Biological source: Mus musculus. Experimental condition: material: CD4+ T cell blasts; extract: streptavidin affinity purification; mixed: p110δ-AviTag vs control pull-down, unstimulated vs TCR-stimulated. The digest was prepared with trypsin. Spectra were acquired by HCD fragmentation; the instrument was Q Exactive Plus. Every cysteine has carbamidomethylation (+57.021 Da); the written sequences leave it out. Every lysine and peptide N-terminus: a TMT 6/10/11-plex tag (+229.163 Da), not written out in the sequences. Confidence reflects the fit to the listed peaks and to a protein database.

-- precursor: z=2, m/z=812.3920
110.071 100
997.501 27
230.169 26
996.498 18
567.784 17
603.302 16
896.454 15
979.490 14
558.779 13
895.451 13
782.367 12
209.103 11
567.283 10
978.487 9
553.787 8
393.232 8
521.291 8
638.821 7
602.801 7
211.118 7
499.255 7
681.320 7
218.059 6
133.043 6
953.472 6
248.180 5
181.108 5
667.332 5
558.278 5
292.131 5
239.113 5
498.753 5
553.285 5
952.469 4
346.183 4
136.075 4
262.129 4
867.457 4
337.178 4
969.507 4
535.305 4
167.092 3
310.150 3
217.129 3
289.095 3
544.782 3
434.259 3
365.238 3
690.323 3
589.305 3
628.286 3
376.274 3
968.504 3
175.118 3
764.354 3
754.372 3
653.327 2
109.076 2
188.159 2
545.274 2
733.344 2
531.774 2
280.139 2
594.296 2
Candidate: YQCTLTHAAGCL
Assignment confidence: near certain, 99%
Molecular formula: C66[13C]4H111N18[15N]O21S2
Precursor mass error: -3.3 ppm
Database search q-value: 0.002
From protein: Lymphocyte cytosolic protein 2 (Lcp2, Q60787)
Protein positions: 522-533
Species: Mus musculus
Residues the ladder does not order: A9-G10, C11-L12
Peak identities:
imm(H) 110.071
imm(C(cam)) 133.043
imm(Y) 136.075
int HA-CO 181.108
int HA 209.103
int TH-CO 211.118
int GC 218.059
intact tag 230.169
int TH 239.113
int HAA 280.139
int QC 289.095
y2 292.131
int THA 310.150
a1 365.238
b1 393.232
b2 521.291
b7-H2O++ 558.278
b7++ 567.283
b8++ 602.801
y6 628.286
a3 653.327
b3 681.320
a4 754.372
b4-H2O 764.354
b4 782.367
a5 867.457
b5 895.451
b5 13C 896.454
a6 968.504
b6-H2O 978.487
b6 996.498